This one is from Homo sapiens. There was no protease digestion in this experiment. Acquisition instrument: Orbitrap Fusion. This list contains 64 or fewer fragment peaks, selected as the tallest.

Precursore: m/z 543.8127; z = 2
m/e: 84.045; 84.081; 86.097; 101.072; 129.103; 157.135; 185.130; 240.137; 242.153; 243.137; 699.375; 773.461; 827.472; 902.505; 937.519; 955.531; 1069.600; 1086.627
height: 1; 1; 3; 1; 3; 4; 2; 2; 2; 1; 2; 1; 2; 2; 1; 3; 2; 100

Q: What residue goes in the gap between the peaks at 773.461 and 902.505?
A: Gap 129.044: glutamate (E), residue mass 129.043.

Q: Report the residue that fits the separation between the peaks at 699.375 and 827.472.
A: The observed gap, 128.097, agrees with the residue mass of lysine (K), 128.095.

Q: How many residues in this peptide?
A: The peptide has 9 residues.

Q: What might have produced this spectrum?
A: {"ALEKQEKQL": 0.99}

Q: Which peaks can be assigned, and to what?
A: 84.045 (imm E-H2O), 84.081 (imm K-NH3), 86.097 (imm L/I), 101.072 (imm Q), 157.135 (a(2)+), 185.130 (b(2)+), 242.153 (y(2)-H2O+), 243.137 (y(2)-NH3+), 699.375 (b(6)+), 773.461 (y(6)+), 827.472 (b(7)+), 902.505 (y(7)+), 937.519 (b(8)-H2O+), 955.531 (b(8)+), 1086.627 (precursor+)